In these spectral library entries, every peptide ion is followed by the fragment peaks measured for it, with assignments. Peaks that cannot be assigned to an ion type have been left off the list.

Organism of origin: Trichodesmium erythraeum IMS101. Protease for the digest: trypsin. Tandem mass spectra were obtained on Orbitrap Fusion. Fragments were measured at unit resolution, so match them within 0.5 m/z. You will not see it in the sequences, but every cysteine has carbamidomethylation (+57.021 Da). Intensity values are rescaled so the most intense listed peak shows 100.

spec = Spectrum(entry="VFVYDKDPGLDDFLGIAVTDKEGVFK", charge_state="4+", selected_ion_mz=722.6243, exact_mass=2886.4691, peakList=[(247.41, 100, "b2"), (346.43, 16, "b3"), (450.49, 20, "y4"), (547.43, 20, "y10++ or y15+++"), (632.48, 18, "y12++"), (707.53, 38, "y6"), (708.55, 15, "y6 iso1"), (822.53, 26, "y7"), (823.50, 13, "y7 iso1"), (867.52, 12, "b7"), (923.55, 73, "y8"), (924.51, 42, "y8 iso1"), (1011.06, 28, "y19++"), (1021.49, 15, "b9"), (1022.58, 69, "y9"), (1023.58, 39, "y9 iso1"), (1093.62, 94, "y10"), (1094.57, 72, "y10 iso1"), (1206.65, 14, "y11"), (1207.63, 12, "y11 iso1"), (1263.64, 65, "y12"), (1264.64, 49, "y12 iso1"), (1376.76, 13, "y13")])
Posterior probability: 0.99

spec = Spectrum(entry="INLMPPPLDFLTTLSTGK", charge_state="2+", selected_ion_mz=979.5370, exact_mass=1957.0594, peakList=[(228.14, 100, "b2"), (324.17, 22, "b3-NH3"), (341.14, 79, "b3"), (392.22, 14, "y4"), (505.19, 16, "y5"), (551.25, 25, "b5-H2O"), (646.90, 28, "y12++"), (666.44, 11, "b6"), (695.79, 90, "y13++"), (743.83, 35, "y14++"), (820.44, 15, "y8"), (967.45, 17, "y9"), (1292.66, 27, "y12"), (1389.76, 17, "y13"), (1486.72, 47, "y14"), (1487.76, 30, "y14 iso1")])
Posterior probability: 0.99

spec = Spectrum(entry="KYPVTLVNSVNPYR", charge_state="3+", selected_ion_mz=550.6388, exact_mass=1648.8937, peakList=[(175.16, 26, "y1"), (418.19, 24, "y3-NH3"), (435.22, 66, "y3"), (436.21, 18, "y3 iso1"), (471.23, 10, "b4-NH3"), (488.31, 13, "b4"), (532.25, 27, "y4-NH3"), (533.27, 12, "y4-NH3 iso1"), (571.35, 27, "b5-H2O"), (589.27, 28, "b5"), (590.32, 11, "b5 iso1"), (648.33, 41, "y5"), (649.30, 16, "y5 iso1"), (674.43, 20, "a6"), (684.41, 11, "b6-H2O"), (685.37, 18, "b6-NH3"), (702.41, 60, "b6"), (703.40, 29, "b6 iso1"), (735.35, 50, "y6"), (736.28, 21, "y6 iso1"), (801.49, 30, "b7"), (802.49, 10, "b7 iso1"), (832.40, 27, "y7-NH3"), (833.41, 10, "y7-NH3 iso1"), (849.38, 100, "y7"), (850.34, 43, "y7 iso1"), (931.44, 11, "y8-NH3"), (948.45, 10, "y8"), (984.50, 15, "b9-H2O"), (1002.49, 12, "b9")])
Posterior probability: 0.99